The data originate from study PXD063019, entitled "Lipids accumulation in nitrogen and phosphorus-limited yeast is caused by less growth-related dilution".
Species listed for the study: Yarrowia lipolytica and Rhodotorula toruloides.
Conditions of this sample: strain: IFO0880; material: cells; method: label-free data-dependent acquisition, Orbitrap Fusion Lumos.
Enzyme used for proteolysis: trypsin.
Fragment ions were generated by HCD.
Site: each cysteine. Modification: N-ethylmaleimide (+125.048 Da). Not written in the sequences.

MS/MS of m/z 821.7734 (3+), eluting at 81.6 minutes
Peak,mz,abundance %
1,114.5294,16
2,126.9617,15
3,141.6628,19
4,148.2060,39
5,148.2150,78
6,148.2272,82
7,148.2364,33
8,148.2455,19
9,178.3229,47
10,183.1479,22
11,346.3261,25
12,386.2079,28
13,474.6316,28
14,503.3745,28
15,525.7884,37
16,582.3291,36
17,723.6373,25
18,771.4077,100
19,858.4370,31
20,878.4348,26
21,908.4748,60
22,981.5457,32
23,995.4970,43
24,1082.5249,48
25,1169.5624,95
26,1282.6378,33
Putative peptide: RALTSNQPISLLSSSGTEVFDLK (prob. 0.90)
PTMs: none | Error: -1.3 ppm | Share of listed intensity explained: 49% | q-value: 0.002 | Residues whose order the peaks leave open: R1-Q7, P8-I9, S10-L11, G16-K23
Peak assignments:
m/z 908.4748: y8
m/z 995.4970: y9
m/z 1082.5249: y10
m/z 1169.5624: y11
m/z 1282.6378: y12
m/z 771.4077: b7
m/z 386.2079: b7^2
m/z 981.5457: b9
m/z 525.7884: b10-H2O^2
m/z 582.3291: b11-H2O^2